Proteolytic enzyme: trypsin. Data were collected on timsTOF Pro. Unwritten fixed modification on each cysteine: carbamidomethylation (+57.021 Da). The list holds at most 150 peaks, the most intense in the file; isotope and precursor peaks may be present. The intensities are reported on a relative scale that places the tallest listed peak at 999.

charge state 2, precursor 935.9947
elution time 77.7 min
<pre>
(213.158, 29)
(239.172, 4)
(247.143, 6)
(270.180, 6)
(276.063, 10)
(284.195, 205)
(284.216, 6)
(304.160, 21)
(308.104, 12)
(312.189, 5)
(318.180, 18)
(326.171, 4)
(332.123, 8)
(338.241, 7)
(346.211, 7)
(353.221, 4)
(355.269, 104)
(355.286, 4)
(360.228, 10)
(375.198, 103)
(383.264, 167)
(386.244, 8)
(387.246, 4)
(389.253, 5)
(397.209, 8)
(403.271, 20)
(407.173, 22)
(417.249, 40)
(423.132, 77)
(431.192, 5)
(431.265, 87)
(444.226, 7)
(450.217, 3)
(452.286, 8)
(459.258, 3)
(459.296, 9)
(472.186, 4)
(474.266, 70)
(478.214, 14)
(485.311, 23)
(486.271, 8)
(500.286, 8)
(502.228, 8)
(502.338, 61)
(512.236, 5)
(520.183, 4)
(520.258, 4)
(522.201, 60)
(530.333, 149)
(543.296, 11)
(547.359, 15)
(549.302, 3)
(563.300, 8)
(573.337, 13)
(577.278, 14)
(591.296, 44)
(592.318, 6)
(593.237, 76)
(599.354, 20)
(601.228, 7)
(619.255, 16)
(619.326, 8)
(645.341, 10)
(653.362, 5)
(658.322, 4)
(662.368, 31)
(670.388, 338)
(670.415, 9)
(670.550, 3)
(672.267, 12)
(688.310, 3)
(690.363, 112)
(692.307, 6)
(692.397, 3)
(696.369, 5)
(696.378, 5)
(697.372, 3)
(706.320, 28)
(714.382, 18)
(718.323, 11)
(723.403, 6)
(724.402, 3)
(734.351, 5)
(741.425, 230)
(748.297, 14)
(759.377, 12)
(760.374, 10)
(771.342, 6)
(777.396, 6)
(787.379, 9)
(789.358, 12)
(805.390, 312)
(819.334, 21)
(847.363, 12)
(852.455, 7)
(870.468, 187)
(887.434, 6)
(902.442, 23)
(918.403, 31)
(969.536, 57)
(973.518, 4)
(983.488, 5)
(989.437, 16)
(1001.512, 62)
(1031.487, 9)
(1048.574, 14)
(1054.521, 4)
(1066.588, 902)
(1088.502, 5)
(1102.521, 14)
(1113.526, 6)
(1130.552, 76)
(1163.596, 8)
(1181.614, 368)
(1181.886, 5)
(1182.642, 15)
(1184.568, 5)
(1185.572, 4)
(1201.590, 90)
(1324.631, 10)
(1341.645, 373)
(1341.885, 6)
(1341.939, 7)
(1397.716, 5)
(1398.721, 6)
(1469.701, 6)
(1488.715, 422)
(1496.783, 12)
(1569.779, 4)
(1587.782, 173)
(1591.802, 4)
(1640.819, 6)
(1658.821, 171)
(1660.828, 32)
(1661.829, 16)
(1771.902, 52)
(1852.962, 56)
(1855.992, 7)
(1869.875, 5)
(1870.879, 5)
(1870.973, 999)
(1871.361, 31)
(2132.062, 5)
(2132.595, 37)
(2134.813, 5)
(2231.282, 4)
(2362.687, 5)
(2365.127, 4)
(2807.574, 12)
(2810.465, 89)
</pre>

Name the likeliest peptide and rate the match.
{"VLAVFCDPVEAPVVAER": 0.99}

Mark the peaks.
213.158 is b2, 247.143 is int(VF), 270.180 is int(VVA), 276.063 is int(CD), 284.195 is b3, 304.160 is y2, 308.104 is int(FC), 318.180 is int(AVF), 326.171 is int(PVE), 355.269 is a4, 375.198 is y3, 383.264 is b4, 397.209 is int(PVEA), 407.173 is int(VFC), 423.132 is int(FCD), 431.265 is int(LAVF), 472.186 is int(CDPV), 474.266 is y4, 478.214 is int(AVFC), 502.338 is a5, 520.183 is int(FCDP), 522.201 is int(VFCD), 530.333 is b5, 573.337 is y5, 653.362 is y6-NH3, 662.368 is a6, 670.388 is y6, 690.363 is b6, 741.425 is y7, 777.396 is a7, 787.379 is b7-H2O, 805.390 is b7, 852.455 is y8-H2O, 870.468 is y8, 902.442 is b8, 969.536 is y9, 973.518 is a9, 1001.512 is b9, 1048.574 is y10-H2O, 1066.588 is y10, 1130.552 is b10, 1163.596 is y11-H2O, 1181.614 is y11, 1201.590 is b11, 1341.645 is y12, 1397.716 is b13, 1398.721 is b13 isotope, 1488.715 is y13, 1496.783 is b14, 1569.779 is y14-H2O, 1587.782 is y14, 1640.819 is y15-H2O, 1658.821 is y15, 1771.902 is y16, 1870.973 is prec